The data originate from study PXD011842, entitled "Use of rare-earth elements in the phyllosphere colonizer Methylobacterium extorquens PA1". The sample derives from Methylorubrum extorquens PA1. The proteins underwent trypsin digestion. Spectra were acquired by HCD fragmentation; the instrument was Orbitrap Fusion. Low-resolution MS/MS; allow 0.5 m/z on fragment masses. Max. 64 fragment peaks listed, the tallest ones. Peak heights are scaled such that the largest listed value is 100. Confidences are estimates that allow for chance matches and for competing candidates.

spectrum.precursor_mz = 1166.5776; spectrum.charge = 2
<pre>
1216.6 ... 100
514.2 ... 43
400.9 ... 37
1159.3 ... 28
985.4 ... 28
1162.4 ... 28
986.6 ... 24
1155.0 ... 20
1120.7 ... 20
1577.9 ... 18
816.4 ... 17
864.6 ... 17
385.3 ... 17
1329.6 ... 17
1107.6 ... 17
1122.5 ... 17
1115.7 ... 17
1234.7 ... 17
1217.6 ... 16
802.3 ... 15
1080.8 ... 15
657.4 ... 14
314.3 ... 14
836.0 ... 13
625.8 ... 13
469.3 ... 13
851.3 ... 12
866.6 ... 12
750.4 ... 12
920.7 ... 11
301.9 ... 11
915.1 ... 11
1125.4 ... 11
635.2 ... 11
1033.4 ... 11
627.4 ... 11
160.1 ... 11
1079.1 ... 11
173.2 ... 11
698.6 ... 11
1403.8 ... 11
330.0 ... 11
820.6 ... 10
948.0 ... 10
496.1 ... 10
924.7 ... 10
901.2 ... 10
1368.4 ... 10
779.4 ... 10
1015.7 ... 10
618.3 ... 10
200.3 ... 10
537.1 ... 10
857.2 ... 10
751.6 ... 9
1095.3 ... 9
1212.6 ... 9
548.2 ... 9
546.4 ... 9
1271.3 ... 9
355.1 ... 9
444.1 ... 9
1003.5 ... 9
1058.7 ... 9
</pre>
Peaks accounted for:
635.2 y5
750.4 y6
1216.6 y10
1329.6 y11
1577.9 y13
400.9 b4
514.2 b5
627.4 b6
1003.5 b9
618.3 y5-NH3
496.1 b5-H2O
985.4 b9-H2O
173.2 a2
1217.6 y10 13C
Hits:
1) AEAEIIQTFLPQQLDEAEMR [90%]
Modifications: none; Molecular formula: C101H162N26O35S; Monoisotopic mass: 2331.1417 Da; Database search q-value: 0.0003; Organism: Methylorubrum extorquens; Neutral mass: 2331.141 Da; Order not fixed by the main ion series: A1-E4, T8-F9, P11-L14, E16-R20